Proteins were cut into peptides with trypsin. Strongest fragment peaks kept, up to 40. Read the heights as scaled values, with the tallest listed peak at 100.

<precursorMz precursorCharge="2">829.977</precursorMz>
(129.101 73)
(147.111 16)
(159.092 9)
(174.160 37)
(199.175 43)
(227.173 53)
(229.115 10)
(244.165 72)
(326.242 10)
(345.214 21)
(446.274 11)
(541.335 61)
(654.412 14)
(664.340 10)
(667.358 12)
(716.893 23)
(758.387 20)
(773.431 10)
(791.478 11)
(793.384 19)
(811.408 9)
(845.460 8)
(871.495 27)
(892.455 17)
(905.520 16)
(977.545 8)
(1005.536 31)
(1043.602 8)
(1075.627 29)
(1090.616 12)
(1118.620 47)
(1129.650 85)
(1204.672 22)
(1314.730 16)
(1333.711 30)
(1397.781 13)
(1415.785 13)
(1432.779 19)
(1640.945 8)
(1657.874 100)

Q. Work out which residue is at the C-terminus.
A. K (lysine).

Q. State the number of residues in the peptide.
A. A total of 15 residues.

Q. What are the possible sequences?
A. LLVEEGLNHLPVTPK
Reliability: 99%

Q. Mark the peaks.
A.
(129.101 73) y1-H2O
(147.111 16) y1
(159.092 9) n/a
(174.160 37) n/a
(199.175 43) n/a
(227.173 53) b2
(229.115 10) n/a
(244.165 72) y2
(326.242 10) b3
(345.214 21) y3
(446.274 11) n/a
(541.335 61) y5
(654.412 14) y6
(664.340 10) n/a
(667.358 12) y12 2+
(716.893 23) y13 2+
(758.387 20) n/a
(773.431 10) y14 2+
(791.478 11) y7
(793.384 19) n/a
(811.408 9) n/a
(845.460 8) n/a
(871.495 27) n/a
(892.455 17) n/a
(905.520 16) y8
(977.545 8) a9
(1005.536 31) b9
(1043.602 8) n/a
(1075.627 29) y10
(1090.616 12) n/a
(1118.620 47) b10
(1129.650 85) n/a
(1204.672 22) y11
(1314.730 16) b12
(1333.711 30) y12
(1397.781 13) b13-H2O
(1415.785 13) b13
(1432.779 19) y13
(1640.945 8) n/a
(1657.874 100) n/a

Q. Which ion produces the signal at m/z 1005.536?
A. Ion: b9. m/z: 1005.536. Corresponds to the first 9 residues (LLVEEGLNH), charge 1+.

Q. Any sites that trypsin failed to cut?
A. No missed sites.

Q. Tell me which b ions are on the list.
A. b2, b3, b9, b10, b12 and b13.